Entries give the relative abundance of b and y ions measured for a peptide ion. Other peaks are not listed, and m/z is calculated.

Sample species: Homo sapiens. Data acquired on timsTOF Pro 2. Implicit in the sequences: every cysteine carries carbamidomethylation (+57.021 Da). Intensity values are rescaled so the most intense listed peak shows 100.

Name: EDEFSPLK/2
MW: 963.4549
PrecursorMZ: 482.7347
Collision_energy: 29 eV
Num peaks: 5
357.250 100 y3
444.282 39 y4
521.188 47 b4
591.350 28 y5
720.393 24 y6

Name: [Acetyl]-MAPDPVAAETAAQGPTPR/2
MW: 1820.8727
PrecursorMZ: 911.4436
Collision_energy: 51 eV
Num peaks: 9
457.175 62 b4
724.333 81 b7
726.389 95 y7
797.426 87 y8
898.474 67 y9
1027.517 38 y10
1098.554 78 y11
1169.591 100 y12
1365.712 96 y14

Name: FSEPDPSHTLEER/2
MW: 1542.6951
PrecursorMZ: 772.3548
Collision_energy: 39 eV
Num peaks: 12
304.162 100 y2
364.150 54 b3
546.288 47 y4
576.230 86 b5
647.336 96 y5
784.395 61 y6
871.427 66 y7
968.480 25 y8
1083.506 67 y9
1180.559 84 y10
1240.548 28 b11
1309.602 62 y11

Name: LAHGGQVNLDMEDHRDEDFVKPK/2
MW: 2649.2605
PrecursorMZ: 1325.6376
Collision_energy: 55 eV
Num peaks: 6
372.261 72 y3
564.289 100 b6
618.397 61 y5
663.357 80 b7
777.400 20 b8
1270.654 20 y10

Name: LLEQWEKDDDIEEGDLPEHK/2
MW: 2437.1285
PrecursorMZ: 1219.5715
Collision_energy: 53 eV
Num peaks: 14
510.267 27 y4
623.351 46 y5
670.356 53 b5
795.400 100 y7
799.398 27 b6
924.442 39 y8
927.493 9 b7
1042.520 29 b8
1053.485 10 y9
1157.547 39 b9
1166.569 47 y10
1272.574 40 b10
1511.650 23 y13
1643.744 28 b13

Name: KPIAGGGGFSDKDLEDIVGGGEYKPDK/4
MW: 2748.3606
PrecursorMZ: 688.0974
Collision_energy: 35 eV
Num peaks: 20
410.276 69 b4
418.711 82 y7^2
475.733 60 y9^2
487.287 100 y4
615.809 90 b13^2
638.362 77 b8
639.322 94 y12^2
650.351 27 y5
672.351 85 b14^2
736.873 73 b15^2
785.430 31 b9
794.386 55 b16^2
836.415 22 y7
850.928 72 b17^2
872.462 36 b10
893.436 58 y8
950.458 75 y9
987.489 5 b11
1049.526 31 y10
1050.516 46 b22^2

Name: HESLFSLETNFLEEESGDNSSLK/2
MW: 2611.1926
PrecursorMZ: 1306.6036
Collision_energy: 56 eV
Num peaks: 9
614.293 64 b5
663.331 78 y6
701.325 94 b6
720.352 98 y7
943.452 57 b8
1044.500 64 b9
1194.512 9 y11
1307.596 100 y12
1418.695 47 b12

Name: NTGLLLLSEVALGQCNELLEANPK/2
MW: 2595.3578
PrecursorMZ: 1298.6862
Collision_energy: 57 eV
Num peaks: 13
358.208 79 y3
429.246 71 y4
499.287 37 b5
558.288 60 y5
612.372 100 b6
671.372 54 y6
725.456 68 b7
941.530 22 b9
1040.599 82 b10
1111.636 54 b11
1315.631 42 y11
1372.653 23 y12
1485.737 49 y13

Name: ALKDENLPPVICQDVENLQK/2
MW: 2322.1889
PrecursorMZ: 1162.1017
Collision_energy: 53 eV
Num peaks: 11
428.250 100 b4
557.293 61 b5
671.336 42 b6
784.420 64 b7
845.436 49 y7
973.495 34 y8
978.525 25 b9
1077.594 64 b10
1133.526 34 y9
1442.731 56 y12
1539.784 43 y13

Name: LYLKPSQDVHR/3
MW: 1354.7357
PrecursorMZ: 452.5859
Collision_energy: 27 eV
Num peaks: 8
312.178 51 y2
419.712 76 y7^2
483.759 72 y8^2
526.273 38 y4
654.332 39 y5
741.364 34 y6
830.477 49 b7
838.417 100 y7

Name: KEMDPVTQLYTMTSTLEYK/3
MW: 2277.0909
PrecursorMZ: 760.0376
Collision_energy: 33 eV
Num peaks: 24
310.176 43 y2
389.185 54 b3
401.194 58 b7^2
465.223 59 b8^2
504.212 43 b4
521.766 52 b9^2
552.303 55 y4
601.265 26 b5
603.297 58 b10^2
618.794 81 y10^2
653.821 50 b11^2
700.333 67 b6
740.383 71 y6
769.865 100 b13^2
801.381 52 b7
841.430 72 y7
929.440 54 b8
972.471 62 y8
1010.984 35 y17^2
1042.524 37 b9
1073.518 21 y9
1205.587 58 b10
1306.635 34 b11
1349.666 44 y11

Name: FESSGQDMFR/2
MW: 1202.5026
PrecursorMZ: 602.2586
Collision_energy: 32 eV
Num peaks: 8
322.187 53 y2
453.228 50 y3
568.255 93 y4
696.313 43 y5
753.335 41 y6
840.367 48 y7
927.399 100 y8
1056.442 32 y9

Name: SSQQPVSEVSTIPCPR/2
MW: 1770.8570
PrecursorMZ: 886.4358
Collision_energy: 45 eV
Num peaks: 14
431.188 100 b4
432.202 31 y3
529.255 66 y4
627.310 44 b6
714.342 41 b7
743.387 23 y6
830.419 24 y7
843.384 33 b8
929.487 38 y8
942.453 35 b9
1145.562 26 y10
1243.616 25 b12
1244.630 28 y11
1341.683 8 y12